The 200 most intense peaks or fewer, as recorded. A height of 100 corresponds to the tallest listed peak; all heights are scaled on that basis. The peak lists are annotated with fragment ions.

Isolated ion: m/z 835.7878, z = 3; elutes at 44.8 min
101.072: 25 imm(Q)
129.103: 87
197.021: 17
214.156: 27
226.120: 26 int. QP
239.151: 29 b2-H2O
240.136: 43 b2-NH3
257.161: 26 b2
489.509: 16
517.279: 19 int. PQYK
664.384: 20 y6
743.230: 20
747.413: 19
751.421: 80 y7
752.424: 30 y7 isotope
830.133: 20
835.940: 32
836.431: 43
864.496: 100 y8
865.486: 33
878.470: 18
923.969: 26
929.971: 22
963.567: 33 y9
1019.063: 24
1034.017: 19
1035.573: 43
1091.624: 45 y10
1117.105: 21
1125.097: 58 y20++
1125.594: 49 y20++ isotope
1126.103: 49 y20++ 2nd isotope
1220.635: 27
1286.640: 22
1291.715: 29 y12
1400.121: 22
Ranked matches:
1. KQPQYKPMNVAEQVISLFAGTR - 0.90
Chemical formula: C112H181N31O32S; Theoretical neutral mass: 2504.3210 Da; Error: +8.2 ppm; Share of listed intensity explained: 54%; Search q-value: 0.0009; Order not fixed by the main ion series: K1-Q2, P3-V10, A11-E12, L17-R22

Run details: Sample details: material: cells; genotype: wild type; treatment: electron donor: ethanol; dose: 20 mM; medium: sulfate basal medium with cobalt and vitamin B12; time: mid-exponential phase. The protease used was trypsin. Acquisition details: instrument Orbitrap Exploris 480, fragmentation HCD.